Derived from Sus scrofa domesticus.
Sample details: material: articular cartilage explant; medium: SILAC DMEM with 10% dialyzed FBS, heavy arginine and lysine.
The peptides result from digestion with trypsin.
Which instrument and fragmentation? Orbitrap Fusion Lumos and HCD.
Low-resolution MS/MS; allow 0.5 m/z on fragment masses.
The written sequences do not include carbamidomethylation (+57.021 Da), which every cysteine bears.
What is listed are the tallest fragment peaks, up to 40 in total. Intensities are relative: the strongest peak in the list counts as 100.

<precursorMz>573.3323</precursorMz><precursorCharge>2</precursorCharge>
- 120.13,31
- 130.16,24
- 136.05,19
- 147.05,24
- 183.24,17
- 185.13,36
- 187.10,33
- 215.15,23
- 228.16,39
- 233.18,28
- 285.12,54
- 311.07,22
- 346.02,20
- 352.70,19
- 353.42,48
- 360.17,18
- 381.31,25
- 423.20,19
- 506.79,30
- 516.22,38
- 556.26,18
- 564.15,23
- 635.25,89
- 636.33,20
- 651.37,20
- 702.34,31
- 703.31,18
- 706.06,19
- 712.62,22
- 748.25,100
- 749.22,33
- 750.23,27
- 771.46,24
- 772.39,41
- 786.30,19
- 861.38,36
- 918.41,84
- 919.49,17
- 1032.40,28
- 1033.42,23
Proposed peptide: INGILPDLYK - 0.99
Modified residues: none
Elemental formula: C54H88N12O15
Theoretical neutral mass: 1144.6492 Da
Error: +0.7 ppm
Backbone bonds with an ion: 7 of 9
Taxon: Sus scrofa
Order not shown by the fragments: P6-D7, L8-Y9
Fragment assignments: 136.05 [immonium Y]; 147.05 [y1]; 228.16 [b2]; 285.12 [b3]; 423.20 [y3]; 564.15 [p-H2O^2]; 635.25 [y5]; 636.33 [y5 iso1]; 748.25 [y6]; 749.22 [y6 iso1]; 861.38 [y7]; 918.41 [y8]; 919.49 [y8 iso1]; 1032.40 [y9]; 1033.42 [y9 iso1]